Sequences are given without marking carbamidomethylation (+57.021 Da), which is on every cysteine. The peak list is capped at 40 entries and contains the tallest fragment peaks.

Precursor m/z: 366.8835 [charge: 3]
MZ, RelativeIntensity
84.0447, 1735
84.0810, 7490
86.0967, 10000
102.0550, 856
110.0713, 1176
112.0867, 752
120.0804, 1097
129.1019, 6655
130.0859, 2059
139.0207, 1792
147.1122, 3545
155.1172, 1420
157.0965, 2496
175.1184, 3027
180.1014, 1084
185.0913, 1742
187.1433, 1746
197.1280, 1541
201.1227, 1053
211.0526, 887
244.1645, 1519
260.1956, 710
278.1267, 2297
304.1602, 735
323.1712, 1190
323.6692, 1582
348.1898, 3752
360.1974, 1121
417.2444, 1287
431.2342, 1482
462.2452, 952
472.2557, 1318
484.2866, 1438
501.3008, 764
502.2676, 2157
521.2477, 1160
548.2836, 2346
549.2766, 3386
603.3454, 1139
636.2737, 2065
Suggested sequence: KAQGVLAAQGR
Confidence: very high
Chemical formula: C46H83N17O14
Precursor mass error: -1.7 ppm
Share of listed intensity explained: 35%
Organism: Macaca mulatta
What each peak is: immonium Q-NH3 84.04 | immonium K-NH3 84.08 | immonium L/I 86.10 | immonium R-NH3 112.09 | y1+ 175.12 | y3+ 360.20 | y4+ 431.23 | b5+ 484.29 | y5+ 502.27

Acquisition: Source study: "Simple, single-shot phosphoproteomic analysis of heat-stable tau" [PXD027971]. Species in the dataset: Macaca mulatta and Rattus norvegicus. Sample conditions: material: dorsolateral prefrontal cortex; time: 28.6 years of age; age group: aged; extract: heat-stable fraction, total lysate (unenriched). Protein cleavage by trypsin. The experiment used Q Exactive as its mass spectrometer.